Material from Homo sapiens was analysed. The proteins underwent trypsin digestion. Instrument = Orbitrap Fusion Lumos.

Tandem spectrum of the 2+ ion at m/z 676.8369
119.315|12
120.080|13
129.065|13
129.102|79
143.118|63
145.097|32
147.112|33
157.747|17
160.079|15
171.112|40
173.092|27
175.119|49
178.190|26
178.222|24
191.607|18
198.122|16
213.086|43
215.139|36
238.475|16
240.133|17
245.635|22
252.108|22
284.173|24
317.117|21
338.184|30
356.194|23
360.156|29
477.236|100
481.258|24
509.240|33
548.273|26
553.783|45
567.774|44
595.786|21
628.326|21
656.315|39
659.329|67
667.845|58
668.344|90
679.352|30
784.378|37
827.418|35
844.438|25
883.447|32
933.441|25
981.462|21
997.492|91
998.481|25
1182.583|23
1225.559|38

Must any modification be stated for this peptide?
No modification to report.

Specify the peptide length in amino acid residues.
12 residues in total.

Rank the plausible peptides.
GLSNHFQVNHTV
Estimated confidence: 99%

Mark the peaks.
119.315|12 n/a
120.080|13 immonium F
129.065|13 n/a
129.102|79 n/a
143.118|63 a2
145.097|32 n/a
147.112|33 n/a
157.747|17 n/a
160.079|15 n/a
171.112|40 b2
173.092|27 n/a
175.119|49 n/a
178.190|26 n/a
178.222|24 n/a
191.607|18 n/a
198.122|16 n/a
213.086|43 n/a
215.139|36 n/a
238.475|16 n/a
240.133|17 b3-H2O
245.635|22 n/a
252.108|22 n/a
284.173|24 n/a
317.117|21 n/a
338.184|30 y3-H2O
356.194|23 y3
360.156|29 n/a
477.236|100 n/a
481.258|24 a5
509.240|33 b5
548.273|26 y9^2+
553.783|45 n/a
567.774|44 b10^2+
595.786|21 n/a
628.326|21 a6
656.315|39 b6
659.329|67 n/a
667.845|58 parent-H2O^2+
668.344|90 parent-H2O^2+ iso1
679.352|30 y6-H2O
784.378|37 b7
827.418|35 y7-NH3
844.438|25 y7
883.447|32 b8
933.441|25 n/a
981.462|21 n/a
997.492|91 b9
998.481|25 n/a
1182.583|23 y10
1225.559|38 n/a

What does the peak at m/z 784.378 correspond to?
m/z 784.378 is b7: the first 7 residues (GLSNHFQ), charge 1+.

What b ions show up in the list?
b2, b5, b6, b7, b8, b9 and b10.

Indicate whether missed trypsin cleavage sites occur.
Zero missed sites.

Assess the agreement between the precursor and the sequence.
The error is -3.0 ppm, given a calculated m/z of 676.8389.